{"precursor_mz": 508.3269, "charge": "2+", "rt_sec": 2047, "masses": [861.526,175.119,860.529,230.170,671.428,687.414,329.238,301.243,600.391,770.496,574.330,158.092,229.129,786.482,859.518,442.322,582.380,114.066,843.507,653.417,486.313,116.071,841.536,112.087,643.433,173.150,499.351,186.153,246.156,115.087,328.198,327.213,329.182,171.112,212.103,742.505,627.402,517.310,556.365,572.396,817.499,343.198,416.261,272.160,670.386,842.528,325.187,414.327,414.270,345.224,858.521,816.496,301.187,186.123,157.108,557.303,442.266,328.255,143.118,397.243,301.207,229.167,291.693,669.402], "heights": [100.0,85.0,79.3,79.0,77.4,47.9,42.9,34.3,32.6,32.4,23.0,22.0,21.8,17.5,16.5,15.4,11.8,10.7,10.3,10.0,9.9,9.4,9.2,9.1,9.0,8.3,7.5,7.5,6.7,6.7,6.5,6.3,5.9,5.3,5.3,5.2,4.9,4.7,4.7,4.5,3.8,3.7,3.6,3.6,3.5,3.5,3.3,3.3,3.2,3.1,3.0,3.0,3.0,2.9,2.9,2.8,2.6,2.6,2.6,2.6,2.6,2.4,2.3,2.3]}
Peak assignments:
ion	m/z
y1 +R	175.119
y2 +A	246.156
y3 +V	345.224
y4 +A	416.261
y5 +T	517.310
y6 +G	574.330
y7 +I	687.414
b1 +(+229.16)-V	329.238
b2 +I	442.322
b4 +GT	600.391
b5 +A	671.428
b6 +V	770.496
b7 +A	841.536
y1-H2O	157.108
y1-NH3	158.092
y2-NH3	229.129
y3-H2O	327.213
y3-NH3	328.198
y6-NH3	557.303
y7-H2O	669.402
y7-NH3	670.386
b4-H2O	582.380
b5-H2O	653.417
a1	301.243
a2	414.327
a4	572.396
a5	643.433
a6	742.505
IG-CO internal	143.118
IG internal	171.112
IGT internal	272.160
GTAV internal	329.182
IGTA internal	343.198
immonium R-NH3	112.087
tag ion	230.170
Candidate peptides:
- (+229.16)-VIGTAVAR (confidence 0.99)
Chemical formula: C42[13C]4H83N12[15N]O12
Error: +0.4 ppm
Bond coverage: 7 of 7
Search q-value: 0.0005
From protein: Vav guanine nucleotide exchange factor 2 (Vav2, A0ABK0LN59)
Location: 817-824
Organism: Rattus norvegicus

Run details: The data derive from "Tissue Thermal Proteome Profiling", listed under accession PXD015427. The sample was taken from Rattus norvegicus. Digestion enzyme: trypsin. Setup: Q Exactive, HCD.